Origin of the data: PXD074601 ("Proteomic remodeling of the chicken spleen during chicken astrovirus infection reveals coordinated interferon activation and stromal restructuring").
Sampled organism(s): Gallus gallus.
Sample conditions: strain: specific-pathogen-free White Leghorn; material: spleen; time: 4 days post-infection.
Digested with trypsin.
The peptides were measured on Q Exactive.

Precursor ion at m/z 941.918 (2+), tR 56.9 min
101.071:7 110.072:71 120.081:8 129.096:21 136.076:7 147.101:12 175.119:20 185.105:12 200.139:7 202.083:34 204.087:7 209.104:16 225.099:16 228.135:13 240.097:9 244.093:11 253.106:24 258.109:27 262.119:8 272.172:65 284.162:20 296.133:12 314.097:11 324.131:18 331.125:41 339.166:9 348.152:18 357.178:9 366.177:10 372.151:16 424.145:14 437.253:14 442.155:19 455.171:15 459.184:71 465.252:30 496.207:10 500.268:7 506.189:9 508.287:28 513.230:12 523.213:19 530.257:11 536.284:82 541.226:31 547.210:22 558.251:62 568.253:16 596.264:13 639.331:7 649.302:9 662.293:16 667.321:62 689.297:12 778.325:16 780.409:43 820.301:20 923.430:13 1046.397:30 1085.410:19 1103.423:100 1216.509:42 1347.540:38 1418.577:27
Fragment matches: 110.07 [immonium H], 209.10 [internal-HA], 324.13 [internal-DHA], 331.13 [internal-TDN], 366.18 [internal-LDH], 437.25 [a(4)+], 455.17 [internal-DHAM], 465.25 [b(4)+], 508.29 [a(5)+], 536.28 [b(5)+], 547.21 [y(4)+], 639.33 [a(6)+], 649.30 [b(6)-H2O+], 667.32 [b(6)+], 778.33 [y(14)++], 780.41 [b(7)+], 820.30 [y(7)+], 1046.40 [y(9)+], 1085.41 [y(10)-H2O+], 1103.42 [y(10)+], 1216.51 [y(11)+], 1347.54 [y(12)+], 1418.58 [y(13)+]
Ranked matches:
- VLDHAMIGPEGTDNC(mmts)HK - 99%
Backbone bonds with an ion: 8 of 16; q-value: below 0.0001; Source protein: Catenin beta like 1 (CTNNBL1, A0A8V0YTB7); Precursor neutral mass: 1881.821 Da; Order taken from the database: V1-D3, P9-E10, G11-D13, N14-K17